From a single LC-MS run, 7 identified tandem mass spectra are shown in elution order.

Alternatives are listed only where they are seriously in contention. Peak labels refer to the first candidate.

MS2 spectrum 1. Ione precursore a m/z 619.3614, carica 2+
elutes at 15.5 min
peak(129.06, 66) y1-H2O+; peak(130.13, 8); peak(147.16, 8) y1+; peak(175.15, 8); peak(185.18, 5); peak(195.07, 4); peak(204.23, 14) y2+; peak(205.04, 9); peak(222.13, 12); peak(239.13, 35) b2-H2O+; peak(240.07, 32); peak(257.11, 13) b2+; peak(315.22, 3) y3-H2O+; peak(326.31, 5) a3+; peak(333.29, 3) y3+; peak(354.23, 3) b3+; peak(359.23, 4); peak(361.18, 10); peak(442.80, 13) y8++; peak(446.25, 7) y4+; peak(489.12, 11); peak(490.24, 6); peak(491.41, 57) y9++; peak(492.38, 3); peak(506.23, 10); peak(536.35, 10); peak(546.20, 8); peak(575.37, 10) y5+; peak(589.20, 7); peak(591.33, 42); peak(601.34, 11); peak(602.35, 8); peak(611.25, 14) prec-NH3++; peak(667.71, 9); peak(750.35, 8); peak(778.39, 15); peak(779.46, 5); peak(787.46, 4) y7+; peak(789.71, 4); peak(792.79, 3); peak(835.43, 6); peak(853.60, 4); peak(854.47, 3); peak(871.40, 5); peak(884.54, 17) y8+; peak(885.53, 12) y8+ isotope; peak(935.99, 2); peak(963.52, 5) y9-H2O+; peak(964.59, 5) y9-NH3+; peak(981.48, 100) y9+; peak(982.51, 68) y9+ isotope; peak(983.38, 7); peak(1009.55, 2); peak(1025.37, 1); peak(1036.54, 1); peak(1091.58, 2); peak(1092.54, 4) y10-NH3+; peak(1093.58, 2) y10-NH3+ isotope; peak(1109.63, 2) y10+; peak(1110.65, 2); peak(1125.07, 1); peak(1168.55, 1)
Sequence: KQPPVLELEGK 0.99
Formula: C56H96N14O17

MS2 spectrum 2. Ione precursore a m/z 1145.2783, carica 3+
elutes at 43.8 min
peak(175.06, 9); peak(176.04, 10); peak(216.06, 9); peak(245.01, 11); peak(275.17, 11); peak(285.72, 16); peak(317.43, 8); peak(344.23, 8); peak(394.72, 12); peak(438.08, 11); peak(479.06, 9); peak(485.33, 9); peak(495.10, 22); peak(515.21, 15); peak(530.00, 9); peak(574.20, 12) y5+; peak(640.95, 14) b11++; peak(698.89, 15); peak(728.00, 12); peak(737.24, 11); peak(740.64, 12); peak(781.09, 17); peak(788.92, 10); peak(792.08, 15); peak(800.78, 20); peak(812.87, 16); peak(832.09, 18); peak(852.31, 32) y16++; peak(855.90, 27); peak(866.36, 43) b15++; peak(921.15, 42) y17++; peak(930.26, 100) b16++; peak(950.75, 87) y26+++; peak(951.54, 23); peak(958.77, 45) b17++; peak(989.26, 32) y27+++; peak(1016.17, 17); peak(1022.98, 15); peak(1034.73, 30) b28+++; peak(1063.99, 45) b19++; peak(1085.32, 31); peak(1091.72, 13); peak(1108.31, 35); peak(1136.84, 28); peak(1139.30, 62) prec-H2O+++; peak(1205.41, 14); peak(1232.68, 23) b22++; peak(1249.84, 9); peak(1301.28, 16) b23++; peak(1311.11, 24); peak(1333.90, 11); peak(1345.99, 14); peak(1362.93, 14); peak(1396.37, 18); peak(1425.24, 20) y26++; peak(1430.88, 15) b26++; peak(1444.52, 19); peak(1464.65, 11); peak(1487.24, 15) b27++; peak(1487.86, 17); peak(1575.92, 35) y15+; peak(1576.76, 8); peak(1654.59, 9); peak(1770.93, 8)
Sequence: LQLDDPSRVQQAELHKGPLPQIHSTALQGEK 0.90
Formula: C149H245N45O48 | Organism: Xenopus laevis

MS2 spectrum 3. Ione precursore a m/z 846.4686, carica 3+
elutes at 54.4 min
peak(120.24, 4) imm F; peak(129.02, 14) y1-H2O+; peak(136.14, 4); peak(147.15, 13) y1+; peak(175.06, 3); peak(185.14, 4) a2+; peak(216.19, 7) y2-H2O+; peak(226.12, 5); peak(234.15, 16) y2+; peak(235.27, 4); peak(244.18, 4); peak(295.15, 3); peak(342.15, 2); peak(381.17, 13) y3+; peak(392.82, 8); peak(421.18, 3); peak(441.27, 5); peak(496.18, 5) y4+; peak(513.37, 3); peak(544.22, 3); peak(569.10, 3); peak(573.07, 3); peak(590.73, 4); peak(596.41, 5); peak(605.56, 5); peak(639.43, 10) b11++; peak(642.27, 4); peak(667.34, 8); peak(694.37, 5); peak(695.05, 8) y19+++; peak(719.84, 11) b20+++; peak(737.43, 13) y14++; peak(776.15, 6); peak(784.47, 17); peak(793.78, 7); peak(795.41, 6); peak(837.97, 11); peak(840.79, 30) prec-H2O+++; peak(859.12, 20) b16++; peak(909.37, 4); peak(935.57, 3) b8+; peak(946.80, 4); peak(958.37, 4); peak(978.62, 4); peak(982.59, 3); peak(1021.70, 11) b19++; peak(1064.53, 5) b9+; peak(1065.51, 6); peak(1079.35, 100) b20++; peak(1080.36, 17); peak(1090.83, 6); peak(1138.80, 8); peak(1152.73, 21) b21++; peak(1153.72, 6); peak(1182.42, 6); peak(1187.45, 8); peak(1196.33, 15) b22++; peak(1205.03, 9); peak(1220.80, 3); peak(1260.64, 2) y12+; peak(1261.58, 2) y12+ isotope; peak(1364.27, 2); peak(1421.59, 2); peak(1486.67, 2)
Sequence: VLKDLPRIEGRPGATLPPMDFSK 0.90
Formula: C114H189N31O32S | Organism: Xenopus laevis

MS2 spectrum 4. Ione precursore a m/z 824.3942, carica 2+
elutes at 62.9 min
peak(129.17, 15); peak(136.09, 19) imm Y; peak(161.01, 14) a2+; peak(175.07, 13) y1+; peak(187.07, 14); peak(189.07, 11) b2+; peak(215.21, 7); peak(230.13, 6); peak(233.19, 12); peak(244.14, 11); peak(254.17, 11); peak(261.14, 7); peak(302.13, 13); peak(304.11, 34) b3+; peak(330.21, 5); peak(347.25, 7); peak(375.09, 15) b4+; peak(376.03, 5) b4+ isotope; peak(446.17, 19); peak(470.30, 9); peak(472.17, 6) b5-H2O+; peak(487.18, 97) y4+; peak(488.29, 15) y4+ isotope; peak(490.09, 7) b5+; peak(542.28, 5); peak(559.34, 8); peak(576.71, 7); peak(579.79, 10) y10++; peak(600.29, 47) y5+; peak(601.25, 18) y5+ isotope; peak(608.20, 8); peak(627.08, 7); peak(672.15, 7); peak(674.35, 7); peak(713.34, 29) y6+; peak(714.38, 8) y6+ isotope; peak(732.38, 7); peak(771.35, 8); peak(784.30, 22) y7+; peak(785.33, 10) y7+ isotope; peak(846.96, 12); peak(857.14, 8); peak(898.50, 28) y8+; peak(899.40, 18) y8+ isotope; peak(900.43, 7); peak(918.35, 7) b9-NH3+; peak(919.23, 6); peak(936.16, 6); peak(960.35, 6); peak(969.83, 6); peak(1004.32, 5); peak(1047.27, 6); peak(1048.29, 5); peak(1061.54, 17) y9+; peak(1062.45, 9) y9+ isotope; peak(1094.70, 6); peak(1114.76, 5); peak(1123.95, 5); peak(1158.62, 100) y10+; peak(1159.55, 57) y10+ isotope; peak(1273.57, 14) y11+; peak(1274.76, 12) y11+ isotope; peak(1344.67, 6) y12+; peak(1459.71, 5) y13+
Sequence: GMDADPYNAILPTNR 0.99
Formula: C70H110N20O24S

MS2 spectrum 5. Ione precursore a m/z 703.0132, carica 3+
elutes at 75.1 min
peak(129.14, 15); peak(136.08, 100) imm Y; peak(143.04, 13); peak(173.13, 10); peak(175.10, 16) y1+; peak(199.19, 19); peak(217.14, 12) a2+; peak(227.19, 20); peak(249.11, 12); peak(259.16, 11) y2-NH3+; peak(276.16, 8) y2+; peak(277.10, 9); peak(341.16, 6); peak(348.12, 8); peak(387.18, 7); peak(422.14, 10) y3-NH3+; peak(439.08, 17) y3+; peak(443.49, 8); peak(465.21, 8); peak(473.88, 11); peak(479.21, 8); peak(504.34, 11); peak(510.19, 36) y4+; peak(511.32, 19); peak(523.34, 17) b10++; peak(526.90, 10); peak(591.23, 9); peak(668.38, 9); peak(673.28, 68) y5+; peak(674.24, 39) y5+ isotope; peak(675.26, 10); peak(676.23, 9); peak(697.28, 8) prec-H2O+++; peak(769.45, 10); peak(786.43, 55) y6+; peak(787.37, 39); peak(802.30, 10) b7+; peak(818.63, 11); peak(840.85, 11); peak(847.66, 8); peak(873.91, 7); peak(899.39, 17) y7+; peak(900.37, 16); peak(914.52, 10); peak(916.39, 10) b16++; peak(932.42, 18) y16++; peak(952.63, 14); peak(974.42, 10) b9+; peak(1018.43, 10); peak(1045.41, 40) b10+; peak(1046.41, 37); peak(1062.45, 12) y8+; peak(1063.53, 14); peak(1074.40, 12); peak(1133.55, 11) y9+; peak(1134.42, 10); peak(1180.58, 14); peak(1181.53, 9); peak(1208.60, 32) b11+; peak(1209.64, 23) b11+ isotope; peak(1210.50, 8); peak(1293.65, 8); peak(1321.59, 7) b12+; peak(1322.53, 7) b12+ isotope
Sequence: MLDDRGNTAAYLLYAYTR 0.99
Formula: C93H143N25O29S

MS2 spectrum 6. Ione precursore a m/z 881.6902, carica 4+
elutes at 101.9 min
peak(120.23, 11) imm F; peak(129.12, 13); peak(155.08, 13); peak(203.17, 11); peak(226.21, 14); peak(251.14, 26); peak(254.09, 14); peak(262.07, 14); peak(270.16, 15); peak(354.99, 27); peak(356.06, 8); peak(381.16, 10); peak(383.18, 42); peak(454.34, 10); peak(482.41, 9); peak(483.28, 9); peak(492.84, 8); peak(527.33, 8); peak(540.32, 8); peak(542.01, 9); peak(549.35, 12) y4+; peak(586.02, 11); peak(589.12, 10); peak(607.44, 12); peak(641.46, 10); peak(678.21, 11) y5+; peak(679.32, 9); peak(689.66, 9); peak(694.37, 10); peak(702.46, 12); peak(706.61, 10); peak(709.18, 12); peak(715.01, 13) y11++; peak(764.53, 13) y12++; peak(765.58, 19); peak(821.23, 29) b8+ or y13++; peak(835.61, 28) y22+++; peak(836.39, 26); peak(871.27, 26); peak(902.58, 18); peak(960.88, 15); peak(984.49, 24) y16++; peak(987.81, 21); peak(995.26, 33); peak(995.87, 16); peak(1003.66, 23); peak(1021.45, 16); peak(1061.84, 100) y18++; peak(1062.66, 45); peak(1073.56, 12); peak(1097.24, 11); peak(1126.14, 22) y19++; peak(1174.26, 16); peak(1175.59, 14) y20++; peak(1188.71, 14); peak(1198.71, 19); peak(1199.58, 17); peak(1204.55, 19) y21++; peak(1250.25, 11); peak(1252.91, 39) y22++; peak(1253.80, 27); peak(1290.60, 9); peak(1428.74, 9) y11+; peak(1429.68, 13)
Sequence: ITFSGEADQAPGVEPGDIVLVLQEQDHEVFQR 0.90
Formula: C155H239N41O53

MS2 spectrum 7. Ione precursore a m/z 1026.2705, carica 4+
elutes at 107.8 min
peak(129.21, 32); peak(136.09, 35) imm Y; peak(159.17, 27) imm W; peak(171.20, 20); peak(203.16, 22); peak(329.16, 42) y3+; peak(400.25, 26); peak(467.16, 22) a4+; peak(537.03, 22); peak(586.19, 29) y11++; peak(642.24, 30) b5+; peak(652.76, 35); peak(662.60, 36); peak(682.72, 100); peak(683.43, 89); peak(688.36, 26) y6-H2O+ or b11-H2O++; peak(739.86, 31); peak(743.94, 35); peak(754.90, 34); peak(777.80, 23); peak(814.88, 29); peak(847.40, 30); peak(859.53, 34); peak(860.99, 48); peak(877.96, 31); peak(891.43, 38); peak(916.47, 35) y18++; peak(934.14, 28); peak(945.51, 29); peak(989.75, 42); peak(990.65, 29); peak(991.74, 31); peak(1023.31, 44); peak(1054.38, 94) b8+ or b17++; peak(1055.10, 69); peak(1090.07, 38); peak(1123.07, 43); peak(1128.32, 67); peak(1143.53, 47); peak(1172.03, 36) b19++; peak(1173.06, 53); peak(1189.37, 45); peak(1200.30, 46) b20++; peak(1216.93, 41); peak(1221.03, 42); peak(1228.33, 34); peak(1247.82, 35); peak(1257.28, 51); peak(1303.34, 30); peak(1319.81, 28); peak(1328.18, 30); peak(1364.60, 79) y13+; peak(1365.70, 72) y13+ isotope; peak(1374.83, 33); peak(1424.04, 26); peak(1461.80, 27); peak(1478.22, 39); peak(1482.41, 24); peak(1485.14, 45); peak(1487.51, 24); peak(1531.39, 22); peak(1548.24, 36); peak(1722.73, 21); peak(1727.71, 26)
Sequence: LHEDFIWLHDSLIETEEYAGLIIPPAPAKPDFDGPR 0.90
Formula: C191H281N45O56 | Organism: Xenopus laevis

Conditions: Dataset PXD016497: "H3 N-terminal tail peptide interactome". The sample derives from Xenopus laevis. Conditions of this sample: material: egg extract; extract: biotinylated H3.3 N-terminal tail peptide pull-down, streptavidin beads. The proteins underwent trypsin digestion. MS instrument: Orbitrap Fusion | fragmentation: HCD. The fragment scans are low resolution (about ±0.5 m/z).